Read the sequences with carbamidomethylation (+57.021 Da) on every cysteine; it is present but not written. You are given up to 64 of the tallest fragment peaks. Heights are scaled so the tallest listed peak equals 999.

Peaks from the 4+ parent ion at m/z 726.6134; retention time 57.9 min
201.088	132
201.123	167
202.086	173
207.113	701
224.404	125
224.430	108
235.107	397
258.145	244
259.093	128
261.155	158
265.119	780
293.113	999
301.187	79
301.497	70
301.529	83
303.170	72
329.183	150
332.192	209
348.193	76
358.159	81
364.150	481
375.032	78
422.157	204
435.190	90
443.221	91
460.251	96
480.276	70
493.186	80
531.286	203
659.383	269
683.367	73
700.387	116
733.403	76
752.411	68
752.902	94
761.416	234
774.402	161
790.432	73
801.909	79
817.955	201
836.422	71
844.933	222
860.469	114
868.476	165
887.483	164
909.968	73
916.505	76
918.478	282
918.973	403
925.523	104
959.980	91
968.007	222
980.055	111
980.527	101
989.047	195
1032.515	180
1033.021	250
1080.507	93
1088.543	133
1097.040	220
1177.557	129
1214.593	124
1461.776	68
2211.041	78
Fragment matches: 261.16 -> y2+; 332.19 -> y3+; 460.25 -> y4+; 531.29 -> y5+; 659.38 -> y6+; 774.40 -> y7+; 887.48 -> y8+; 700.39 -> y12++; 844.93 -> y15++; 918.48 -> y16++; 968.01 -> y17++; 1032.52 -> y18++; 1097.04 -> y19++; 348.19 -> b3+; 443.22 -> y4-NH3+; 836.42 -> y15-NH3++; 909.97 -> y16-NH3++; 1088.54 -> y19-NH3++; 358.16 -> int. EEV; 364.15 -> int. AYE; 422.16 -> int. YEE; 918.97 -> y16++ isotope; 1033.02 -> y18++ isotope
Possible sequences:
#1 LAYEAYEEVFSSDRWAVLDKAQANK - 99%
Elemental formula: C131H195N33O42 | Monoisotopic mass: 2902.4137 Da | Mass error: +3.7 ppm | Intensity explained: 38% | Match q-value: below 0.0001 | Precursor neutral mass: 2902.424 Da

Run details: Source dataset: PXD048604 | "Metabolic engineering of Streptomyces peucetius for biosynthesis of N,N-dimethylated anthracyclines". The sample comes from Streptomyces peucetius subsp. caesius. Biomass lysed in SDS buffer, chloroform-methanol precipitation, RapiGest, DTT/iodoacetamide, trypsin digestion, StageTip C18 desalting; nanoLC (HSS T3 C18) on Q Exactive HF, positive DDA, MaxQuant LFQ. The protease here was trypsin. Acquisition details: instrument Q Exactive HF, fragmentation HCD.